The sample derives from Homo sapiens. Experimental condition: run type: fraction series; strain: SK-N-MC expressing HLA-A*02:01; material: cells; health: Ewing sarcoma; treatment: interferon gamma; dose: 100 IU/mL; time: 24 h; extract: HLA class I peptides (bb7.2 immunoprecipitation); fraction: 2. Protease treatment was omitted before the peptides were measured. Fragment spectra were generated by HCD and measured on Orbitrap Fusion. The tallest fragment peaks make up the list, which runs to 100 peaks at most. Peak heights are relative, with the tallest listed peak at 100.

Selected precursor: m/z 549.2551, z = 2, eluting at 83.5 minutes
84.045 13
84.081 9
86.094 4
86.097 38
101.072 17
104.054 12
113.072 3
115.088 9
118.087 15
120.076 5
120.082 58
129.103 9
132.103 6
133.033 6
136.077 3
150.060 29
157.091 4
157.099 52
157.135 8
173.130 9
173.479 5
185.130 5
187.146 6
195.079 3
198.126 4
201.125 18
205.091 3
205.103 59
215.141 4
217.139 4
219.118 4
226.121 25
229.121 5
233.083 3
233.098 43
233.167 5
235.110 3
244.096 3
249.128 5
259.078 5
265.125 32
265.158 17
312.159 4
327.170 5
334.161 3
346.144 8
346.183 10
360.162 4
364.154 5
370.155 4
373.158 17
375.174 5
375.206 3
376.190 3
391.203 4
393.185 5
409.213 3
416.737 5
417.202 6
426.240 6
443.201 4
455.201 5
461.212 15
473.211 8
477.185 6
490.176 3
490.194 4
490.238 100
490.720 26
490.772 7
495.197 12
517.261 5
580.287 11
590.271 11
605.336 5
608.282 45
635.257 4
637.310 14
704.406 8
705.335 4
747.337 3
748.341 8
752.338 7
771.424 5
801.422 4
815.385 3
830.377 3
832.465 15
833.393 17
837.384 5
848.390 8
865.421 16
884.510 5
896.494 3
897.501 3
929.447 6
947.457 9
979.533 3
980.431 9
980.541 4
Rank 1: TMIDFPQM[+15.9949]V, probability 99%
Modifications: oxidation on M8 | Formula: C48H76N10O15S2 | Monoisotopic mass: 1096.4933 Da | Protein match: Serine/threonine-protein kinase RIO2 (RIOK2, Q9BVS4) | Protein positions: 243-251 | Precursor neutral mass: 1096.496 Da | Order not fixed by the main ion series: T1-M2
Fragment assignments:
84.045,imm. Q-NH3
86.097,imm. L/I
101.072,imm. Q
104.054,imm. M
118.087,y1
120.082,imm. F
198.126,int PQ-CO
205.103,a2
226.121,int PQ
229.121,int ID
233.098,b2
265.125,y2
346.183,b3
360.162,int MID
373.158,int PQM[+15.9949]
375.174,y3-H2O
376.190,int IDF
393.185,y3
426.240,y4-CH4SO
443.201,b4-H2O
461.212,b4
473.211,y4-NH3
490.238,y4
517.261,precursor-CH4SO++
580.287,a5
590.271,b5-H2O
608.282,b5
637.310,y5
705.335,b6
752.338,y6
801.422,y7-CH4SO
815.385,b7-H2O
833.393,b7
848.390,y7-NH3
865.421,y7
980.431,b8
Probable second peptide in the scan: SLKEFVQFV, 2+, precursor 548.81. Ions: b2 201.125, y2 265.158, b5 605.336, b6 704.406, b7 832.465, y7 896.494, b8 979.533